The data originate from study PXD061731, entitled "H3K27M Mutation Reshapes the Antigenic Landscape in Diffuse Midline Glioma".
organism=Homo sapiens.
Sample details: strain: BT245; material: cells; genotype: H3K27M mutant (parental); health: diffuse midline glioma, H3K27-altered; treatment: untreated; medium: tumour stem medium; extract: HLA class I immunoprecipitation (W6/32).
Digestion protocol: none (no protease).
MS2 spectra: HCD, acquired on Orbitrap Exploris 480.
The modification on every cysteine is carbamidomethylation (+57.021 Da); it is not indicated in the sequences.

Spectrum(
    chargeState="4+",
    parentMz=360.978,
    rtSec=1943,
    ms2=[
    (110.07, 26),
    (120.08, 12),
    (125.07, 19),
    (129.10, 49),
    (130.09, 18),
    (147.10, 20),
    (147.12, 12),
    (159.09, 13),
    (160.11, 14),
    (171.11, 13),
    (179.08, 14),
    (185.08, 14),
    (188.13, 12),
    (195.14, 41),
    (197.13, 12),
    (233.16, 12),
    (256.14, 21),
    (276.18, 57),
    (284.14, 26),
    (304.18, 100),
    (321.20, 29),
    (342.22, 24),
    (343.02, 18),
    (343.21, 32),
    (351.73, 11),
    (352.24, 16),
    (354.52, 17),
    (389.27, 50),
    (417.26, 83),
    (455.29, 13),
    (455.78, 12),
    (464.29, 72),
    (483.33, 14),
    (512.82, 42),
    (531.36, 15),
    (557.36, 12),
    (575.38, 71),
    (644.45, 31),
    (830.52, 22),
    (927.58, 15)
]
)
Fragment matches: y1 +K 147.12, y4 +KKQ 531.36, y5 +L 644.45, y6 +W 830.52, y7 +P 927.58, y7++ 464.29, y8++ +P 512.82, y8+++ 342.22, b2 +RF 304.18, b3 +I 417.26, y1-H2O 129.10, y1-NH3 130.09, y7-NH3++ 455.78, a2 276.18, a3 389.27, internal PW-CO 256.14, internal PW 284.14, imm F 120.08, imm W 159.09
Interpretation: RFIPPWLKKQK, high, 99%
PTMs: none; Elemental formula: C71H113N19O13; Share of listed intensity explained: 61%; Backbone bonds with an ion: 7 of 10; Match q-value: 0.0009; Species: Homo sapiens; Observed mass: 1439.883 Da; Stretches of unproven order: R1-F2, K8-Q10